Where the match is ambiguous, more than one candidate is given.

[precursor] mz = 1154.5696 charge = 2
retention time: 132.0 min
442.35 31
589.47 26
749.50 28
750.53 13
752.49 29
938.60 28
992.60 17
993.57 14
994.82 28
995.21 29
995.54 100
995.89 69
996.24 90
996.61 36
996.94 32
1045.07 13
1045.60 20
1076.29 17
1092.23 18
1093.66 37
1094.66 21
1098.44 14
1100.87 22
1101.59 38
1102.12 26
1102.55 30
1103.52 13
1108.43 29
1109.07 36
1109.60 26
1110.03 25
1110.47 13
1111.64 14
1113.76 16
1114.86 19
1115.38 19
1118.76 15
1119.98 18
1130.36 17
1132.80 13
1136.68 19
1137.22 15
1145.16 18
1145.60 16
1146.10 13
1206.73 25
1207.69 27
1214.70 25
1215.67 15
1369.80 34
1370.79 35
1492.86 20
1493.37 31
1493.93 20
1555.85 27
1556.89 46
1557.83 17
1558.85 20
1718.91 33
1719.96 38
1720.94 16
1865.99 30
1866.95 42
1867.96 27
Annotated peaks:
m/z 442.35: b1
m/z 589.47: b2
m/z 750.53: y6
m/z 752.49: b3
m/z 938.60: b4
m/z 993.57: y8
m/z 1094.66: y9
m/z 1101.59: b5
m/z 1145.60: parent-H2O^2
m/z 1207.69: y10
m/z 1214.70: b6
m/z 1215.67: b6 M+1
m/z 1370.79: y11
m/z 1556.89: y12
m/z 1557.83: y12 M+1
m/z 1558.85: b9
m/z 1719.96: y13
m/z 1720.94: y13 M+1
m/z 1866.95: y14
m/z 1867.96: y14 M+1
Hits:
- [iTRAQ8plex]-HFYWYLTNEGIQ[Deamidated]YLR - moderate
- [iTRAQ8plex]-HFYWYLTNEGIQYLR with an M+1 precursor - very weak
- [iTRAQ8plex]-HFYWYLTN[Deamidated]EGIQYLR - very weak
Observed mass: 2307.125 Da

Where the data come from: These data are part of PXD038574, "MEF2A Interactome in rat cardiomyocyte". In terms of species, the sample is from Rattus norvegicus. Experimental condition: strain: Sprague Dawley; material: primary neonatal cardiomyocytes; treatment: anti-Flag immunoprecipitation; medium: DMEM/F12 with 10% fetal bovine serum; mixed conditions: 3 Flag-MEF2A transfected and 3 non-transfected control IPs. The peptides come from proteins digested with trypsin. Mass spectrometer Orbitrap Fusion, fragmentation CID. Expect fragment mass errors of up to 0.5 m/z.